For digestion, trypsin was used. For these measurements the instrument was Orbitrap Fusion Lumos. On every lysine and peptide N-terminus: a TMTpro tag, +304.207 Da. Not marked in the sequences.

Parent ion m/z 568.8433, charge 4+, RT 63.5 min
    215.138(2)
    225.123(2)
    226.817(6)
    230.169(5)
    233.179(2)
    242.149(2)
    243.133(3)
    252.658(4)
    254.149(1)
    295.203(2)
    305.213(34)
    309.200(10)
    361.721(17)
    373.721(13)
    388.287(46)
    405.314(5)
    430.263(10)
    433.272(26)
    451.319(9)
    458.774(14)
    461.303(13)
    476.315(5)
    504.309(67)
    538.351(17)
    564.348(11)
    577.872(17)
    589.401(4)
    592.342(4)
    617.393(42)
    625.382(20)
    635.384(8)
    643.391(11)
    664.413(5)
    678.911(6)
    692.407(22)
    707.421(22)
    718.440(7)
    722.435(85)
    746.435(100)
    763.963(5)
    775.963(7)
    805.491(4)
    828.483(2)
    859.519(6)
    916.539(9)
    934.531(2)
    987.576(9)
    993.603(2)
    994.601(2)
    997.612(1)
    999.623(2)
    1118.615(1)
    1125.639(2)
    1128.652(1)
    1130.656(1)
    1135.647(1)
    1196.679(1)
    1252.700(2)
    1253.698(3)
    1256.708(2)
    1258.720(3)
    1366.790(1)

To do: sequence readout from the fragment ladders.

The 4+ precursor at m/z 568.8433 corresponds to a neutral mass of 2271.344 Da.

y series, read from the C-terminus, beginning at water plus a proton (19.018):
y1 451.319: +432.301 = K(+304.21)
y2 538.351: +87.032 = S
y3 625.382: +87.031 = S
y4 722.435: +97.053 = P
MH+ minus the last y ion: 1549.92 = unidentified residues

b series read N-terminus first; origin at a proton (1.007):
b1 433.272: +432.265 = Q with the terminal +304.21
b2 504.309: +71.037 = A
b3 617.393: +113.084 = L/I
b4 746.435: +129.042 = E
b5 859.519: +113.084 = L/I
b6 916.539: +57.020 = G
b7 987.576: +71.037 = A
b8 1118.615: +131.039 = M

The complement of y 722.435 lies 432.31 from b 1118.615: K(+304.21)

For the matched peptide, QALELGAMKPSSK, the calculated mass is 2271.344 Da. The mass differences alone cannot distinguish L from I.

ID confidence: 99%
Matched peaks: 451.319 (y1 +K), 538.351 (y2 +S), 625.382 (y3 +S), 722.435 (y4 +P), 361.721 (y4(2+)), 577.872 (y5(2+) +K), 643.391 (y6(2+) +M), 678.911 (y7(2+) +A), 707.421 (y8(2+) +G), 763.963 (y9(2+) +L), 828.483 (y10(2+) +E), 433.272 (b1 +Q), 504.309 (b2 +A), 617.393 (b3 +L), 746.435 (b4 +E), 859.519 (b5 +L), 916.539 (b6 +G), 987.576 (b7 +A), 1118.615 (b8 +M), 775.963 (b9(2+) +K), 476.315 (a2), 589.401 (a3), 718.440 (a4), 215.138 (internal-LE-28), 225.123 (internal-LE-18), 242.149 (internal-LGA), 243.133 (internal-LE), 564.348 (internal-MK), 635.384 (internal-AMK), 692.407 (internal-GAMK), 305.213 (cleaved tag)